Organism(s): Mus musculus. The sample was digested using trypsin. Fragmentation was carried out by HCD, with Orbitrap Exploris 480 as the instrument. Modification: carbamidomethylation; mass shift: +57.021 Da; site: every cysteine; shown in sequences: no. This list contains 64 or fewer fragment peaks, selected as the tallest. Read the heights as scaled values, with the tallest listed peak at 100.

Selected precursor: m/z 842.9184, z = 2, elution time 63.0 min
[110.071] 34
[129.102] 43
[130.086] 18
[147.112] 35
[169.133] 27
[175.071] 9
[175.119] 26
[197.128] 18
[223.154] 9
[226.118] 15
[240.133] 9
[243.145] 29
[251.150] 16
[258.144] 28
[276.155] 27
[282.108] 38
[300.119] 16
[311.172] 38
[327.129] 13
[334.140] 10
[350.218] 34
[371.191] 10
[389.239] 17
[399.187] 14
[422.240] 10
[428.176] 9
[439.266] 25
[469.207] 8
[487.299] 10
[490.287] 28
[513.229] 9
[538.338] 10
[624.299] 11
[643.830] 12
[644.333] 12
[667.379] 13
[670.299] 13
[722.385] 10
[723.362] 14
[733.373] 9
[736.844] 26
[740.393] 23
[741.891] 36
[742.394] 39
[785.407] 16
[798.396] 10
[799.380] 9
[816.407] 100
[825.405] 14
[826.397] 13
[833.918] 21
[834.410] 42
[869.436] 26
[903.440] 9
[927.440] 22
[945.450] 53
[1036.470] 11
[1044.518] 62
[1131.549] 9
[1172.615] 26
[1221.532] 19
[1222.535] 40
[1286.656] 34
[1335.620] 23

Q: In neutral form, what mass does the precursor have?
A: Computed: 1683.822 Da. Method: (m/z − 1.00728) × 2.

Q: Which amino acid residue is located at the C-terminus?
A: Lysine, written K.

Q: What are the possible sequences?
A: DSPVNKVEPNDTLEK [almost certain, 99%]

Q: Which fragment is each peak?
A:
y1-H2O	129.10
y1-NH3	130.09
y1	147.11
internal PV-CO	169.13
a2	175.07
internal PV	197.13
internal NK	243.15
y2-H2O	258.14
y2	276.16
b3-H2O	282.11
b3	300.12
internal PVN	311.17
internal PND	327.13
a4	371.19
y3	389.24
b4	399.19
internal PNDT	428.18
internal PVNK	439.27
y4	490.29
b5	513.23
internal PVNKV	538.34
b6-NH3	624.30
y11++	643.83
y11++ iso1	644.33
internal PVNKVE	667.38
internal PNDTLE	670.30
b7-H2O	722.39
b7-NH3	723.36
y13-NH3++	733.37
b7	740.39
y13++	741.89
y13++ iso1	742.39
y14++	785.41
y7-H2O	798.40
y7-NH3	799.38
y7	816.41
precursor-H2O++	833.92
precursor-NH3++	834.41
b8	869.44
y8-H2O	927.44
y8	945.45
y9	1044.52
y10	1172.62
y11	1286.66

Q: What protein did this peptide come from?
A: Ceramide synthase 5 (Cers5, Q9D6K9), residues 80 to 94.

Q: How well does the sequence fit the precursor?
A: Theory gives m/z 842.9230; the error is then -5.5 ppm.

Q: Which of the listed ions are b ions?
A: b3, b4, b5, b7 and b8.